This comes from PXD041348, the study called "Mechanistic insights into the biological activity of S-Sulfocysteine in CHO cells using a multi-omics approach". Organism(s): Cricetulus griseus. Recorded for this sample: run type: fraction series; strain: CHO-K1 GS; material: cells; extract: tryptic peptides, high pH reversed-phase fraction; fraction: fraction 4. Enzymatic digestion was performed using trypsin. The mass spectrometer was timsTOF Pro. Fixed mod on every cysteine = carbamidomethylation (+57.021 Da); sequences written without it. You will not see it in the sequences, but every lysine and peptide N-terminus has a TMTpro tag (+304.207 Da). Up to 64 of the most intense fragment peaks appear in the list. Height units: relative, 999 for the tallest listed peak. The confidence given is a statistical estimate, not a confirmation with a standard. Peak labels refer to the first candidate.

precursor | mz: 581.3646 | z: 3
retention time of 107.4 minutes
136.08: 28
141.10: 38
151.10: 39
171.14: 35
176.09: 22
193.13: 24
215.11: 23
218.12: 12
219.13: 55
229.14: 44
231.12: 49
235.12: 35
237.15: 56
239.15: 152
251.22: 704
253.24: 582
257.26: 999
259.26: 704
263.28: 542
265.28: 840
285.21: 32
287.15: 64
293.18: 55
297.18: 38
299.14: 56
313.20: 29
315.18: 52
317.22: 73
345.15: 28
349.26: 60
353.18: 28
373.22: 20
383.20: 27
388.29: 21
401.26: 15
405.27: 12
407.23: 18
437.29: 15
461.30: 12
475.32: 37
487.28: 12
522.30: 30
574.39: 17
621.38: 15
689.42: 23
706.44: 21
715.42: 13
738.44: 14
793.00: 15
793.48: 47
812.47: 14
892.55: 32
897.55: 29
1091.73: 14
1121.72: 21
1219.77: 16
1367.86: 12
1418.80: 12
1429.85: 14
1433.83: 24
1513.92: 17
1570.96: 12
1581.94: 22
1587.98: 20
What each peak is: b2 = 475.32, y4 = 522.30, b4 = 689.42, b5 = 1121.72, b3 = 574.39, y5 = 621.38, b7 = 1367.86
Sequences that fit:
1. AVVDKVFLSR (90%)
Mods: only the fixed ones
Precursor mass error: -1.6 ppm
Share of listed intensity explained: 3%
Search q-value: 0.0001